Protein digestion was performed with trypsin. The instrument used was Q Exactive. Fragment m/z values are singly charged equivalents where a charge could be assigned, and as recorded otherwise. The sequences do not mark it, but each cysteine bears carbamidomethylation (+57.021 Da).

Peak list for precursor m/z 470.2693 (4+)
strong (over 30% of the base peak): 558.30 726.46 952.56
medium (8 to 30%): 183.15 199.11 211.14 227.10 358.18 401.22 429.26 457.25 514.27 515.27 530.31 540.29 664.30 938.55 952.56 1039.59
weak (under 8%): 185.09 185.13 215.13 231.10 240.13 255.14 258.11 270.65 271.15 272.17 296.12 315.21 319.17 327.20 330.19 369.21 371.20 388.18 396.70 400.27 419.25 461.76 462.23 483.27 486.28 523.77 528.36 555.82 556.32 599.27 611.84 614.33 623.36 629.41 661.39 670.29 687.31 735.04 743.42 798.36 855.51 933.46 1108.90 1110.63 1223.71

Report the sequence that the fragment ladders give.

Converting the precursor at m/z 470.2693 (4+) to neutral mass gives 1877.048 Da.

From a start of water plus a proton (19.018), the y ions read from the C-terminal end:
y2 272.17: +253.15 = a gap, perhaps P + R
y3 400.27: +128.10 = K
y4 528.36: +128.09 = K
y5 629.41: +101.05 = T
y6 726.46: +97.05 = P
y7 855.51: +129.05 = E
y8 952.56: +97.05 = P
y9 1039.59: +87.03 = S
y10 1110.63: +71.04 = A
y11 1223.71: +113.08 = L/I
Mass difference, last y ion to MH+: 654.35 = a gap of unknown composition

Stepping through the b ions from the N-terminus, beginning from a proton (1.007):
b2 271.15: +270.14 = a gap, perhaps N + R
b3 358.18: +87.03 = S
b4 457.25: +99.07 = V
b5 558.30: +101.05 = T

Between the cleavages of b 558.30 and y 1223.71, by the precursor mass: 97.05 = P

These singly charged ions give only part of the sequence: <gap 270.14>SVTPLASPEPTKK<gap 253.15>. Any L could be I.

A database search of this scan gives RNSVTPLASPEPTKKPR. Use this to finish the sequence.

270.14: RN, 270.144 by calculation
253.15: PR, 253.154 by calculation
Peptide mass: 1877.048 Da (calculated).

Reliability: confident
Ions assigned: 183.15 (int PL-CO); 185.09 (int SP); 185.13 (int LA); 199.11 (int TP); 211.14 (int PL); 227.10 (int PE); 255.14 (y2-NH3); 270.65 (b5-H2O++); 271.15 (b2); 272.17 (y2); 315.21 (y5++); 319.17 (b6-H2O++); 327.20 (int PTK); 330.19 (a3); 358.18 (b3); 369.21 (int PLAS); 400.27 (y3); 419.25 (y7-H2O++); 429.26 (a4); 457.25 (b4); 528.36 (y4); 530.31 (a5); 540.29 (b5-H2O); 555.82 (y10++); 558.30 (b5); 629.41 (y5); 726.46 (y6); 855.51 (y7); 952.56 (y8); 1039.59 (y9); 1110.63 (y10); 1223.71 (y11)